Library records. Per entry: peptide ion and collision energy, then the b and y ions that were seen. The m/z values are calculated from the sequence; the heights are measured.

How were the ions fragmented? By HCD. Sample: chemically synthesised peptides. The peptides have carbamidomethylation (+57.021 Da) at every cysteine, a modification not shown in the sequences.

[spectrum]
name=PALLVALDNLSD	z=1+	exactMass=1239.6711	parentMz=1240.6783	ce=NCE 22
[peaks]
'169.0972': 1 "b2"
'282.1812': 4 "b3"
'395.2653': 10 "b4"
'494.3337': 21 "b5"
'563.2308': 1 "y5"
'565.3708': 41 "b6"
'676.3148': 3 "y6"
'678.4549': 30 "b7"
'747.3519': 21 "y7"
'793.4818': 36 "b8"
'846.4203': 8 "y8"
'907.5247': 32 "b9"
'959.5044': 5 "y9"
'1020.6088': 100 "b10"
'1072.5885': 3 "y10"
'1107.6409': 32 "b11"

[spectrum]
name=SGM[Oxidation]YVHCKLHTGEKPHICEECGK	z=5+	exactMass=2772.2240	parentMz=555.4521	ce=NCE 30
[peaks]
'145.0608': 73 "b2"
'147.1128': 23 "y1"
'204.1343': 22 "y2"
'292.0962': 14 "b3"
'346.1471': 12 "b6^2"
'364.1649': 26 "y3"
'448.1860': 35 "y7^2"
'493.2075': 15 "y4"
'515.5659': 24 "y13^3"
'546.7519': 21 "b9^2"
'561.2522': 19 "y14^3"
'581.2765': 17 "b15^3"
'694.9888': 60 "y17^3"
'722.3214': 46 "y12^2"
'740.6751': 100 "y18^3"
'772.8452': 65 "y13^2"
'773.6979': 21 "y19^3"
'782.2808': 62 "y6"
'828.0523': 37 "y20^3"
'841.3747': 15 "y14^2"
'895.3648': 25 "y7"
'1129.4764': 21 "y9"

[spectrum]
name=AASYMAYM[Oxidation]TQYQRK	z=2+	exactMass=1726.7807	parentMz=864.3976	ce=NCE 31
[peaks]
'143.0815': 30 "b2"
'230.1135': 67 "b3"
'393.1768': 33 "b4"
'524.2173': 35 "b5"
'594.3358': 30 "y4"
'668.3129': 44 "y10^2"
'722.3944': 41 "y5"
'793.3605': 45 "y12^2"
'823.4421': 83 "y6"
'970.4775': 89 "y7"
'1133.5408': 100 "y8"
'1204.5779': 92 "y9"
'1335.6184': 41 "y10"

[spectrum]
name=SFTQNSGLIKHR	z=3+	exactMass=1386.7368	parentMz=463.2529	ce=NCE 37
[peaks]
'156.5926': 2 "y2^2"
'175.1190': 93 "y1"
'220.6400': 2 "y3^2"
'235.1077': 37 "b2"
'277.1821': 4 "y4^2"
'312.1779': 81 "y2"
'336.1554': 2 "b3"
'362.2348': 12 "y6^2"
'405.7509': 27 "y7^2"
'440.2728': 97 "y3"
'462.7723': 24 "y8^2"
'526.8016': 6 "y9^2"
'553.3569': 86 "y4"
'577.3254': 15 "y10^2"
'666.4410': 25 "y5"
'723.4624': 58 "y6"
'810.4944': 55 "y7"
'924.5374': 100 "y8"
'1052.5959': 3 "y9"

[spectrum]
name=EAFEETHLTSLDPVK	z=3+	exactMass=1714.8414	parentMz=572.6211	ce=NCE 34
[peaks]
'147.1128': 40 "y1"
'201.0870': 12 "b2"
'246.1812': 10 "y2"
'343.2340': 100 "y3"
'458.2609': 9 "y4"
'505.2875': 15 "y9^2"
'555.8113': 15 "y10^2"
'571.3450': 3 "y5"
'620.3326': 14 "y11^2"
'658.3770': 19 "y6"
'684.8539': 21 "y12^2"
'758.3881': 16 "y13^2"
'759.4247': 45 "y7"
'872.5088': 30 "y8"
'1009.5677': 5 "y9"
'1110.6154': 4 "y10"

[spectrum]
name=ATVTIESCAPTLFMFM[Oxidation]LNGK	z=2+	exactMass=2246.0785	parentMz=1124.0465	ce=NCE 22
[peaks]
'373.2082': 9 "b4"
'578.2966': 9 "y5"
'615.3348': 10 "b6"
'725.3651': 23 "y6"
'862.3975': 10 "b8"
'933.4346': 28 "b9"
'988.4700': 7 "y17^2"
'1003.4740': 25 "y8"
'1314.6584': 100 "y11"
'1385.6956': 43 "y12"
'1545.7262': 20 "y13"
'1632.7583': 40 "y14"
'1761.8009': 29 "y15"

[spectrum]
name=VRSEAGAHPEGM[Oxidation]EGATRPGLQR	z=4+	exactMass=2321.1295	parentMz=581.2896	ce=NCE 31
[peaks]
'175.1190': 8 "y1"
'256.1768': 2 "b2"
'285.6715': 3 "y5^2"
'404.7067': 61 "b8^2"
'453.2330': 1 "b9^2"
'456.5385': 1 "b13^3"
'472.2514': 5 "b4"
'475.5456': 1 "b14^3"
'478.2752': 17 "y9^2"
'505.5842': 100 "y14^3"
'517.7543': 8 "b10^2"
'542.7965': 3 "y10^2"
'546.2651': 3 "b11^2"
'551.2705': 11 "y15^3"
'570.3358': 9 "y5"
'574.9495': 2 "y16^3"
'584.9409': 6 "b17^3"
'600.3100': 4 "b6"
'616.3142': 1 "y11^2"
'617.6357': 7 "y18^3"
'619.7828': 2 "b12^2"
'644.8250': 18 "y12^2"
'671.3471': 45 "b7"
'673.9937': 1 "b20^3"
'684.3041': 6 "b13^2"
'689.6606': 8 "y20^3"
'709.3463': 10 "y13^2"
'712.8148': 1 "b14^2"
'716.6799': 6 "b21^3"
'748.3334': 1 "b15^2"
'757.8726': 83 "y14^2"
'808.4060': 42 "b8"

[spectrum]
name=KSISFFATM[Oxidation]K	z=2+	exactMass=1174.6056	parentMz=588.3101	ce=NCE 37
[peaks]
'147.1128': 100 "y1"
'216.1343': 46 "b2"
'294.1482': 80 "y2"
'329.2183': 21 "b3"
'395.1959': 74 "y3"
'466.2330': 51 "y4"
'563.3188': 20 "b5"
'613.3014': 32 "y5"
'710.3872': 15 "b6"
'760.3698': 25 "y6"
'781.4243': 19 "b7"
'847.4019': 46 "y7"
'882.4720': 10 "b8"
'960.4859': 20 "y8"
'1047.5179': 27 "y9"

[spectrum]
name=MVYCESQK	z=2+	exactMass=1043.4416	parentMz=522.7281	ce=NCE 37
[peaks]
'147.1128': 39 "y1"
'231.1162': 27 "b2"
'275.1714': 31 "y2"
'362.2034': 42 "y3"
'491.2460': 27 "y4"
'651.2767': 50 "y5"
'814.3400': 100 "y6"
'913.4084': 23 "y7"

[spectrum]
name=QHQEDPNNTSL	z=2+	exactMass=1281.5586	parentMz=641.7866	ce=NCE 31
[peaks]
'132.1019': 24 "y1"
'219.1339': 100 "y2"
'266.1248': 27 "b2"
'425.1779': 18 "b7^2"
'482.1994': 21 "b8^2"
'638.2529': 89 "b5"
'849.3486': 33 "b7"
'963.3915': 22 "b8"

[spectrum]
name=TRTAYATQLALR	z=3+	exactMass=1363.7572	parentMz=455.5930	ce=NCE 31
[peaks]
'175.1190': 27 "y1"
'236.6657': 2 "y4^2"
'258.1561': 3 "b2"
'288.2030': 17 "y2"
'297.1557': 3 "b5^2"
'300.6950': 1 "y5^2"
'332.6743': 5 "b6^2"
'351.2189': 3 "y6^2"
'359.2401': 75 "y3"
'383.1981': 15 "b7^2"
'430.2408': 30 "b4"
'447.2274': 3 "b8^2"
'472.3242': 100 "y4"
'593.3042': 52 "b5"
'600.3828': 48 "y5"
'664.3413': 55 "b6"
'701.4304': 16 "y6"
'765.3890': 12 "b7"
'772.4676': 4 "y7"
'893.4476': 13 "b8"